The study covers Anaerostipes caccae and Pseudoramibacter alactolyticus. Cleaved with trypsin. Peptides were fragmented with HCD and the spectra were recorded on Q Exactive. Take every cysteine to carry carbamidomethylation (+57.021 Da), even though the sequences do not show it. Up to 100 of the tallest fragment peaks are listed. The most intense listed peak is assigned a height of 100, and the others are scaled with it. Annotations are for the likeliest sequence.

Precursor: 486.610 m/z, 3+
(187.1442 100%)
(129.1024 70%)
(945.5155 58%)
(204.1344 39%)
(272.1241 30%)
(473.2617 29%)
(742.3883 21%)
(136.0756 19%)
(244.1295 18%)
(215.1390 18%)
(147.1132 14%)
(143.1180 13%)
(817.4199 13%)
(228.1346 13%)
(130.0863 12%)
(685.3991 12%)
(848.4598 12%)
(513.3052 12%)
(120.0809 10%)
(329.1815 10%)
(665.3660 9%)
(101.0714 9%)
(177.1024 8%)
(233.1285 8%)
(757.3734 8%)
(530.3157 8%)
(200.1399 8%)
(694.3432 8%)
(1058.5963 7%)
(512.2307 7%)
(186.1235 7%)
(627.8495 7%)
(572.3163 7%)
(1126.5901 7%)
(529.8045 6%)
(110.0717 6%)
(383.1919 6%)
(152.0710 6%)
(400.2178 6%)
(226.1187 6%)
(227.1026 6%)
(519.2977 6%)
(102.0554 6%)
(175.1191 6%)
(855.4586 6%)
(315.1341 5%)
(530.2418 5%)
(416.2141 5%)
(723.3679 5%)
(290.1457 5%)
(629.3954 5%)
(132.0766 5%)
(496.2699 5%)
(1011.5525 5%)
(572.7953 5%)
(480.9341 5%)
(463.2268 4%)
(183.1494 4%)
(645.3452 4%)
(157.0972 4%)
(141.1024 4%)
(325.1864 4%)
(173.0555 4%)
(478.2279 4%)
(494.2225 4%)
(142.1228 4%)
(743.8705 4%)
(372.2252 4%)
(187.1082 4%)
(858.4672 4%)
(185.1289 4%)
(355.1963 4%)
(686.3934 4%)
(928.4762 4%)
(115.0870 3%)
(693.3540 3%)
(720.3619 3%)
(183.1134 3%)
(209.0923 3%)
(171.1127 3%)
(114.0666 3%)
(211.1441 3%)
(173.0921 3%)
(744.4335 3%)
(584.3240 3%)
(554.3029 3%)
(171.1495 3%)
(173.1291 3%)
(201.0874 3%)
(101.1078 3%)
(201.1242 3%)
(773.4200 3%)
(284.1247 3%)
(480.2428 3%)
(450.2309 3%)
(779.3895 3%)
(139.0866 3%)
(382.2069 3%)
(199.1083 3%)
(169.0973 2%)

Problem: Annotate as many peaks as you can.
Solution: 147.1132 [y1+], 204.1344 [y2+], 416.2141 [y4+], 572.3163 [y5+], 685.3991 [y6+], 848.4598 [y7+], 945.5155 [y8+], 473.2617 [y8++], 1058.5963 [y9+], 529.8045 [y9++], 665.3660 [y12++], 244.1295 [b2+], 400.2178 [b4+], 513.3052 [b5+], 773.4200 [b7+], 627.8495 [b11++], 129.1024 [y1-H2O+], 130.0863 [y1-NH3+], 186.1235 [y2-H2O+], 187.1082 [y2-NH3+], 554.3029 [y5-H2O+], 226.1187 [b2-H2O+], 227.1026 [b2-NH3+], 284.1247 [b3-NH3+], 382.2069 [b4-H2O+], 383.1919 [b4-NH3+], 101.1078 [a1+], 372.2252 [a4+], 480.9341 [parent-NH3+++], 272.1241 [internal DGV], 742.3883 [internal PYLRPD], 136.0756 [Imm-Y]

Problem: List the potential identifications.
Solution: KDGVLPYLRPDGK
Certainty: near certain

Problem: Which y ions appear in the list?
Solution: y1, y2, y4, y5, y6, y7, y8, y9 and y12.

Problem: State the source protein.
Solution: S-adenosylmethionine synthase (metK, B0MHW8, Anaerostipes caccae), residues 175 to 187.

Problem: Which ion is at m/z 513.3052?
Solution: m/z 513.3052 is identified as b5+, representing the first 5 residues (KDGVL), charge 1+.

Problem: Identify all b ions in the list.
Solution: b2, b4, b5, b7 and b11.